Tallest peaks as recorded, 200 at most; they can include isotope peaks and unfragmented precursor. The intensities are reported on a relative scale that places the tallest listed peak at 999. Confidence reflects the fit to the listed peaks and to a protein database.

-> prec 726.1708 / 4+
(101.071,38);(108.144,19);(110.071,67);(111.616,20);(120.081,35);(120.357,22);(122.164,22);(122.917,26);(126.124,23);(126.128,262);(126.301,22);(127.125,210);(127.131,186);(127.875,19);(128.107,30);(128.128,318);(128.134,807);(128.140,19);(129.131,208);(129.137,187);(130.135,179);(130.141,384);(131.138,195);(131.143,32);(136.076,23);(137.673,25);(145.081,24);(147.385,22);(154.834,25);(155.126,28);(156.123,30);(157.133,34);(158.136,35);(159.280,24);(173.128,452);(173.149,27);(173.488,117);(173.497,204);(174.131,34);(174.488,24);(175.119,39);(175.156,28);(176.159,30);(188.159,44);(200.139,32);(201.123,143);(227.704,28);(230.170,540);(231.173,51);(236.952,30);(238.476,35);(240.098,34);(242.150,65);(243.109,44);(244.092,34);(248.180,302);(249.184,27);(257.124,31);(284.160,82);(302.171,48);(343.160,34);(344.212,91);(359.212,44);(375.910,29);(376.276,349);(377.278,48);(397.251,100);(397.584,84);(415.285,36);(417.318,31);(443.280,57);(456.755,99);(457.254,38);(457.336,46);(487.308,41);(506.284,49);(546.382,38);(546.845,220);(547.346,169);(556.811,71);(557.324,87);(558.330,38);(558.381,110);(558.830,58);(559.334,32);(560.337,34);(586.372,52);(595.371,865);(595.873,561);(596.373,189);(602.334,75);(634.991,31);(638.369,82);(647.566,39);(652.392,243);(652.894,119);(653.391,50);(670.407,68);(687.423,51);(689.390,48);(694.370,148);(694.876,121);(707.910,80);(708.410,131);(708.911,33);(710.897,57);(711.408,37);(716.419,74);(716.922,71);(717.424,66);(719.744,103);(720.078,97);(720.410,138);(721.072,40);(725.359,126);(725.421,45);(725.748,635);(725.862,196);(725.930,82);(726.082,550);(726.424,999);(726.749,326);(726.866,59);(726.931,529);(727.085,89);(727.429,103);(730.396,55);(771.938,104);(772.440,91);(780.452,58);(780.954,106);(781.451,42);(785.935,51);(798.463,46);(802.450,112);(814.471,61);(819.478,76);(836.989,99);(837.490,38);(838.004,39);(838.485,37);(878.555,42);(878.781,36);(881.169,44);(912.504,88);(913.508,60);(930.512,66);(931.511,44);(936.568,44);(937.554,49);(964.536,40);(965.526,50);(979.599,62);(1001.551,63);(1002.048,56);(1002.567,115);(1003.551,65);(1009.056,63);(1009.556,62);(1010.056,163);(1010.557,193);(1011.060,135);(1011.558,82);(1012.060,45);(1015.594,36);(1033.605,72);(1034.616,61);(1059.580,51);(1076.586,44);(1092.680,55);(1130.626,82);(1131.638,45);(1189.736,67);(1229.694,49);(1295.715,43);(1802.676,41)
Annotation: 595.37 (y6^2); 128.13 (reporter); 595.87 (y6^2 M+1); 230.17 (cleaved tag); 173.13 (a2); 130.14 (reporter); 376.28 (y1); 128.13 (reporter); 126.13 (reporter); 652.39 (y7^2); 546.85 (y5^2); 127.13 (reporter); 129.13 (reporter); 131.14 (reporter); 596.37 (y6^2 M+2); 129.14 (reporter); 127.13 (reporter); 130.14 (reporter); 547.35 (y5^2 M+1); 201.12 (b2); 708.41 (y8-NH3^2 M+1); 652.89 (y7^2 M+1); 1002.57 (b7); 558.38 (internal TVK[TMT6plex]); 780.95 (y9^2 M+1); 771.94 (y9-NH3^2); 397.25 (y6^3); 836.99 (y10^2); 772.44 (y9-NH3^2 M+1); 397.58 (y6^3 M+1); 1130.63 (b8); 638.37 (y3); 284.16 (b3-H2O); 707.91 (y8-NH3^2); 602.33 (internal K[TMT6plex]ED); 716.42 (y8^2); 556.81 (b8-H2O^2); 716.92 (y8^2 M+1); 1189.74 (y6); 717.42 (y8^2 M+2); 242.15 (internal LQ); 814.47 (internal PPK[TMT6plex]FD); 780.45 (y9^2); 730.40 (internal K[TMT6plex]EDQ); 1092.68 (y5); 586.37 (internal VK[TMT6plex]E); 231.17 (cleaved tag M+1); 687.42 (internal TVK[TMT6plex]E); 653.39 (y7^2 M+2); 1229.69 (b9); 302.17 (b3); 377.28 (y1 M+1); 457.34 (internal VK[TMT6plex]); 1131.64 (b8 M+1); 243.11 (internal QN); 781.45 (y9^2 M+2); 487.31 (internal K[TMT6plex]E); 101.07 (Imm-Q); 837.49 (y10^2 M+1); 120.08 (Imm-F); 244.09 (internal DQ); 343.16 (internal DQV); 708.91 (y8-NH3^2 M+2); 131.14 (reporter); 257.12 (internal QQ); 126.12 (reporter); 128.14 (reporter)
Suggested sequence: TVTVK[TMT6plex]EDQVLQQNPPK[TMT6plex]FDK[TMT6plex]
ID confidence: 99%
Bond coverage: 12 of 18 | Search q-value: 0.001 | Neutral mass: 2900.654 Da

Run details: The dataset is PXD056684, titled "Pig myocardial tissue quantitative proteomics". Organism(s): Sus scrofa domesticus. Sample conditions: strain: Large White; material: myocardial tissue. Digest: trypsin. Mass spectrometer Orbitrap Fusion, fragmentation HCD.